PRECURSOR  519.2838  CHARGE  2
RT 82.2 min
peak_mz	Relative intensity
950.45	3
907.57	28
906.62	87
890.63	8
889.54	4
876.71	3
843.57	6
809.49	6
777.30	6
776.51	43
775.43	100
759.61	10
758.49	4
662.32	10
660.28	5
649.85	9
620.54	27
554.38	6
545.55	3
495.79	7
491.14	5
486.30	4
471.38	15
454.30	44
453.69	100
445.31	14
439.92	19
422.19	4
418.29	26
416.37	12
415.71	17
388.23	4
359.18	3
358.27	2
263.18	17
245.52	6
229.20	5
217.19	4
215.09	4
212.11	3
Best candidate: FNRPFLMI, probability 99%
Mods: none | Molecular formula: C50H76N12O10S | Error: +0.2 ppm | Matched intensity: 68% | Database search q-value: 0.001 | Residues whose order the peaks leave open: P4-F5
Explained peaks:
b6	775.43
b7(2+)	453.69
b7	906.62
y6	776.51
b7+i	907.57
y5	620.54
b3	418.29
y2	263.18
b5	662.32
y6-NH3	759.61
y7	890.63
b7-NH3	889.54
y3-H2O	358.27

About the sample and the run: Species of origin: Homo sapiens. Experimental condition: material: blood plasma, immunodepleted of 14 abundant proteins. Digest: trypsin. Spectra were acquired by CID fragmentation; the instrument was LTQ Orbitrap Elite. Low-resolution MS/MS; allow 0.5 m/z on fragment masses.